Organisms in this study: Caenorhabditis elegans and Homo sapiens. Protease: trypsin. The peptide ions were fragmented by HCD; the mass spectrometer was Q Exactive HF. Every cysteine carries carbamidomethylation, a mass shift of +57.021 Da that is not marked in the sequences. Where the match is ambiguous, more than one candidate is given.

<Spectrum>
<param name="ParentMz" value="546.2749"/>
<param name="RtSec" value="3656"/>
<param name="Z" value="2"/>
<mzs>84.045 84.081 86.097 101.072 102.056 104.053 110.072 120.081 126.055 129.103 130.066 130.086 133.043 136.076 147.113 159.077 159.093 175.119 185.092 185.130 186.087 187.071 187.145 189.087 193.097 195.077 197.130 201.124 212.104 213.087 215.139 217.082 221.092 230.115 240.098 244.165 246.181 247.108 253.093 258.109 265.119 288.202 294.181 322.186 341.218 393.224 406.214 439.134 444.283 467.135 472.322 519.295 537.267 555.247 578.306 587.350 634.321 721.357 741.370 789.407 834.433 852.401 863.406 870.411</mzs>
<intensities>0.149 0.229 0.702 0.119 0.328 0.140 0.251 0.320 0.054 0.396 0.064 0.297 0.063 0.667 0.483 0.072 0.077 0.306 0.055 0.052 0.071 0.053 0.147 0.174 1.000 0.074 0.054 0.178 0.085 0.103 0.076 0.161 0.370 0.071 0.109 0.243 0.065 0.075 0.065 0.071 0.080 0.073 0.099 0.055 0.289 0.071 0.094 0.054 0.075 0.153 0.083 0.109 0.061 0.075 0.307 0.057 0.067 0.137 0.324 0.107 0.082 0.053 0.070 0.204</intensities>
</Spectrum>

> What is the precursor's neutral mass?
It is 1090.535 Da, since (m/z − 1.00728) × 2 gives that value.

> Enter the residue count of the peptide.
Peptide length = 9 residues.

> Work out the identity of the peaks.
147.113 y1; 246.181 y2; 406.214 y3; 519.295 y4; 634.321 y5; 721.357 y6; 834.433 y7; 258.109 b2; 129.103 y1-H2O; 130.086 y1-NH3; 240.098 b2-H2O; 555.247 b5-H2O; 101.072 a1; 230.115 a2; 537.267 prec-H2O++; 84.045 E-H2O immonium; 84.081 K-NH3 immonium; 86.097 L/I immonium; 102.056 E immonium; 133.043 C(cam) immonium

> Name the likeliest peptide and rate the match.
QEISDLCVK
Conf.: firm
Likely also present: GYEYGQAFR (2+), giving 175.119 y1; 221.092 b2; 322.186 y2; 393.224 y3; 578.306 y5; 741.370 y6; 870.411 y7